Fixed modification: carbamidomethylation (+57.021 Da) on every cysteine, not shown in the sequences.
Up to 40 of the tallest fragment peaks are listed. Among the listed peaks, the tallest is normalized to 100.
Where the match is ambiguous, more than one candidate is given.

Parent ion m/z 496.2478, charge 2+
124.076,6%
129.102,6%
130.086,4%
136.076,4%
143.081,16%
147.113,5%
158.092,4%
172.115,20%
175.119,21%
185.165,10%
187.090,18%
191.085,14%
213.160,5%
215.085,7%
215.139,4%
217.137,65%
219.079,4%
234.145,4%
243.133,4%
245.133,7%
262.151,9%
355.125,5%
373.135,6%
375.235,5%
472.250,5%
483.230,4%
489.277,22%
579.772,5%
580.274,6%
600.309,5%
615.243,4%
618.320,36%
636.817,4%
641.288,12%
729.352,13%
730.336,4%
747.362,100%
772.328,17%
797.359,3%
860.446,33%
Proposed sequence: MLEENLSR [confident]
Modifications: none | Molecular formula: C40H70N12O15S | Monoisotopic mass: 990.4804 Da | Precursor error: +0.6 ppm | Share of listed intensity explained: 66% | From protein: Laminin subunit alpha-1 (LAMA1, P25391) | Position in protein: 2090-2097 | Organism: Homo sapiens | Measured neutral mass: 990.481 Da | Order not shown by the fragments: none
Peak annotations: 158.09 is y1-NH3; 175.12 is y1; 215.14 is int(LE-CO); 217.14 is a2; 243.13 is int(LE); 245.13 is b2; 262.15 is y2; 355.13 is int(EEN-H2O); 373.14 is int(EEN); 375.24 is y3; 472.25 is y4-NH3; 489.28 is y4; 600.31 is y5-H2O; 618.32 is y5; 729.35 is y6-H2O; 730.34 is b6; 747.36 is y6; 860.45 is y7

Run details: Sample organism: Homo sapiens. Conditions of this sample: clinical group: histologically normal; time: adult; material: ovary; extract: SDS-PAGE gel protein fractionation; method: gel fractionation, LTQ Orbitrap Elite; fraction: 04. The digestion used trypsin. Spectra were acquired by HCD fragmentation.